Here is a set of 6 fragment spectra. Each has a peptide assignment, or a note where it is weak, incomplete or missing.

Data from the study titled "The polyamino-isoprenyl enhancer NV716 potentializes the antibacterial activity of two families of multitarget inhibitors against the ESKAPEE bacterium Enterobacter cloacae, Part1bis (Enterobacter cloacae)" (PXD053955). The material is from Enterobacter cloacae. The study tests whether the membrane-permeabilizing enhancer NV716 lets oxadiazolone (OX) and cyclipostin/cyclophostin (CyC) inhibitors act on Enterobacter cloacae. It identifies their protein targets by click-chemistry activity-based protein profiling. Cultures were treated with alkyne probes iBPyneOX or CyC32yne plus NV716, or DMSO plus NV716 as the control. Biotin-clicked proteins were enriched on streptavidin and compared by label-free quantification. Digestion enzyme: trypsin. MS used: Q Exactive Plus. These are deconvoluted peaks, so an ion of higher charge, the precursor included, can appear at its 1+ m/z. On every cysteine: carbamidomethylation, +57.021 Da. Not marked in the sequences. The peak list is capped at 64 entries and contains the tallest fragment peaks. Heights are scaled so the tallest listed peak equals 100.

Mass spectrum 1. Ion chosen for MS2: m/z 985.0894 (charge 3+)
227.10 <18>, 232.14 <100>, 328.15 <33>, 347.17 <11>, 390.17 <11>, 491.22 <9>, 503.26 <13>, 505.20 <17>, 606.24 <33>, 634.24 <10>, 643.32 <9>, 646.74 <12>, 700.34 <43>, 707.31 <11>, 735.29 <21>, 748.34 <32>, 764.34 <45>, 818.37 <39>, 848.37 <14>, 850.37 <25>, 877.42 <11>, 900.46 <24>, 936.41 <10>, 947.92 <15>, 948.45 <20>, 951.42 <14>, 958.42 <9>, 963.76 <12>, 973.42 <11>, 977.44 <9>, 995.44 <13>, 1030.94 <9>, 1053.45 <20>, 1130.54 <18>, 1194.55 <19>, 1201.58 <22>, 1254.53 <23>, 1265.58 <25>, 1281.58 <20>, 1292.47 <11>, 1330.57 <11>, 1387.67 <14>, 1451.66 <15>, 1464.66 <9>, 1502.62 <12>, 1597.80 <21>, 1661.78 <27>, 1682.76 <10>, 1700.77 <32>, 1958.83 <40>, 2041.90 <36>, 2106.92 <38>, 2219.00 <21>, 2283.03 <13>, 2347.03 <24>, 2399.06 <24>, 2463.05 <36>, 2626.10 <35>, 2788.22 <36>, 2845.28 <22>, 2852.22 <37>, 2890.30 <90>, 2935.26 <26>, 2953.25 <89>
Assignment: unidentified
Measured neutral mass: 2952.246 Da

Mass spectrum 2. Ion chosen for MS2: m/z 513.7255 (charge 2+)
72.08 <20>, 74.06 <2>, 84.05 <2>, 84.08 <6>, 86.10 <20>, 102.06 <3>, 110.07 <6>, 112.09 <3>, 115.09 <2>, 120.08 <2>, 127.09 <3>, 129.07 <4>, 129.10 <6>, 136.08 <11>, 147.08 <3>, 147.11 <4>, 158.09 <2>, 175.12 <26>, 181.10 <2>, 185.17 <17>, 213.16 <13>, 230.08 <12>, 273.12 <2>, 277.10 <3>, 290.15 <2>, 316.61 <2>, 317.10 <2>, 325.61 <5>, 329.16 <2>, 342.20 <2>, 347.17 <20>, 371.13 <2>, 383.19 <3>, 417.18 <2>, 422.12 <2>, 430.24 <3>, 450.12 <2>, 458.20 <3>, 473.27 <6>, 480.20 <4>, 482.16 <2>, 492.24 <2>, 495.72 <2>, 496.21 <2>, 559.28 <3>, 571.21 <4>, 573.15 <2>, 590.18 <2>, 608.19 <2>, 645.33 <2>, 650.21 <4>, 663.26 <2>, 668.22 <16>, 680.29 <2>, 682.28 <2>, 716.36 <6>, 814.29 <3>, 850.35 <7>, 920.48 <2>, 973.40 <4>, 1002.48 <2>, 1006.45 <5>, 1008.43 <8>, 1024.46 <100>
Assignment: no peptide assigned
Measured neutral mass: 1025.436 Da

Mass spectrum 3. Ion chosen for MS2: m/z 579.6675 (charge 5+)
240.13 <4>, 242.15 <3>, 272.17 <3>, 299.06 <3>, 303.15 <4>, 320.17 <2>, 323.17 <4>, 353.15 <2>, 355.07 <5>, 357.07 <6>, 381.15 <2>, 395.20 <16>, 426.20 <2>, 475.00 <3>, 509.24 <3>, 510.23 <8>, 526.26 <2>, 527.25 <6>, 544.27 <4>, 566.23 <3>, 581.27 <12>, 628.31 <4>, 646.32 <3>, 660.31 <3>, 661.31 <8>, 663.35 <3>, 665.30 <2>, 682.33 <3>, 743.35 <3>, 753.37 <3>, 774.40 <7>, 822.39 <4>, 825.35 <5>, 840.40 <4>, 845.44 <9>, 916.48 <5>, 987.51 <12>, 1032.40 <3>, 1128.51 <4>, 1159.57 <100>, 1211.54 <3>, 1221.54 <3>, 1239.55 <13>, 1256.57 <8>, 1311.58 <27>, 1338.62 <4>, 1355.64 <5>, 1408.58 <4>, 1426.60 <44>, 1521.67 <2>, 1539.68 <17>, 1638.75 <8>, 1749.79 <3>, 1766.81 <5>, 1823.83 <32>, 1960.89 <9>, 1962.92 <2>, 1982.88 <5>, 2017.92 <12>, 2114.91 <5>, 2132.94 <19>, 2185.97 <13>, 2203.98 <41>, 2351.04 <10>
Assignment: QKGETFADGHGQVLDTNRDWEDGYR, probability 99%
PTMs: none
Molecular formula: C123H180N38O44
Bond coverage: 14 of 24
Measured neutral mass: 2893.301 Da
Ions assigned:
395.20,y3 +GYR
510.23,y4 +D
825.35,y6 +WE
1311.58,y10
1426.60,y11 +D
1539.68,y12 +L
1638.75,y13 +V
1766.81,y14 +Q
1823.83,y15 +G
1960.89,y16 +H
2017.92,y17 +G
2132.94,y18 +D
2203.98,y19 +A
2351.04,y20 +F
544.27,b5
1128.51,b11
1256.57,b12 +Q
1355.64,b13 +V
320.17,y2-H2O
1408.58,y11-H2O
1521.67,y12-H2O
1749.79,y14-NH3
2114.91,y18-H2O
2185.97,y19-H2O
240.13,b2-NH3
426.20,b4-NH3
526.26,b5-H2O
527.25,b5-NH3
1239.55,b12-NH3
1338.62,b13-NH3
381.15,internal ADGH

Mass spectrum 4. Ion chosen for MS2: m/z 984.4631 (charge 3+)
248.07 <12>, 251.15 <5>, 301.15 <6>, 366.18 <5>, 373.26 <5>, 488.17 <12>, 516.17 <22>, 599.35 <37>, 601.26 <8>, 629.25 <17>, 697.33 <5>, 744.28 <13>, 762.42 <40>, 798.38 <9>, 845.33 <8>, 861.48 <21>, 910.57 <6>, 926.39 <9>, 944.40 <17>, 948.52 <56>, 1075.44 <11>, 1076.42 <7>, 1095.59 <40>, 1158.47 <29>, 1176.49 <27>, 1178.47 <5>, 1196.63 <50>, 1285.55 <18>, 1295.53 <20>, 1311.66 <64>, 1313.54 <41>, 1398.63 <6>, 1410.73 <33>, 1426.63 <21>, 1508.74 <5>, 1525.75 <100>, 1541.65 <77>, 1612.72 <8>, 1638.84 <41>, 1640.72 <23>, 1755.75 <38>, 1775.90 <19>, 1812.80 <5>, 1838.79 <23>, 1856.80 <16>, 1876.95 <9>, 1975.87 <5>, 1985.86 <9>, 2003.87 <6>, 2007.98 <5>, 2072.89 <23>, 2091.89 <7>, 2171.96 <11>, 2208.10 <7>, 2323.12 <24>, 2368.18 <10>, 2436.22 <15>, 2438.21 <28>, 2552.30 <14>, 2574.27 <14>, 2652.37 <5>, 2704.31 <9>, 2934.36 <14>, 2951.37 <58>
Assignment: SCMHLDTVMTHIDVDTFSVYPEVVR, probability 99%
PTMs: only the fixed ones
Molecular formula: C128H199N33O41S3
Bond coverage: 19 of 24
Measured neutral mass: 2950.367 Da
Ions assigned:
373.26,y3 +VVR
599.35,y5 +PE
762.42,y6 +Y
861.48,y7 +V
948.52,y8 +S
1095.59,y9 +F
1196.63,y10 +T
1311.66,y11 +D
1410.73,y12 +V
1525.75,y13 +D
1638.84,y14 +I
1775.90,y15 +H
1876.95,y16 +T
2007.98,y17 +M
2208.10,y19 +TV
2323.12,y20 +D
2436.22,y21 +L
2704.31,y23 +MH
248.07,b2 +SC
516.17,b4 +MH
629.25,b5 +L
744.28,b6 +D
845.33,b7 +T
944.40,b8 +V
1075.44,b9 +M
1176.49,b10 +T
1313.54,b11 +H
1426.63,b12 +I
1541.65,b13 +D
1640.72,b14 +V
1755.75,b15 +D
1856.80,b16 +T
2003.87,b17 +F
1508.74,y13-NH3
926.39,b8-H2O
1158.47,b10-H2O
1295.53,b11-H2O
1838.79,b16-H2O
1985.86,b17-H2O
2072.89,b18-H2O
2171.96,b19-H2O
488.17,a4
601.26,a5
1285.55,a11
1398.63,a12
1612.72,a14
1975.87,a17
2951.37,p
251.15,internal HL
366.18,internal HLD

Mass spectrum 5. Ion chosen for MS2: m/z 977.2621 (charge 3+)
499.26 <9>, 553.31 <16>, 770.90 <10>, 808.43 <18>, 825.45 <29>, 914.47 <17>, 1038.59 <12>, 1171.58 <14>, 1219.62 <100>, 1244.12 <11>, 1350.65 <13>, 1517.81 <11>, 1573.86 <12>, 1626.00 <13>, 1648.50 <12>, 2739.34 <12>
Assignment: no confident match
Measured neutral mass: 2928.764 Da

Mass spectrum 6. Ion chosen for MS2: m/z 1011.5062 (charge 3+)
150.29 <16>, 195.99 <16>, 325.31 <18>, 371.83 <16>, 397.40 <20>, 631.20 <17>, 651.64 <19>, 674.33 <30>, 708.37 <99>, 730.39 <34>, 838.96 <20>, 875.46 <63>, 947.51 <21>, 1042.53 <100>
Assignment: GKPAADAPRYKAIGNSMAVPCM(ox)AWLGQR, probability 15%; GKPAADAPRYKAIGNSM(ox)AVPCMAWLGQR, probability 15%
Measured neutral mass: 3031.497 Da
Ions assigned for the first candidate:
730.39,y6
708.37,b8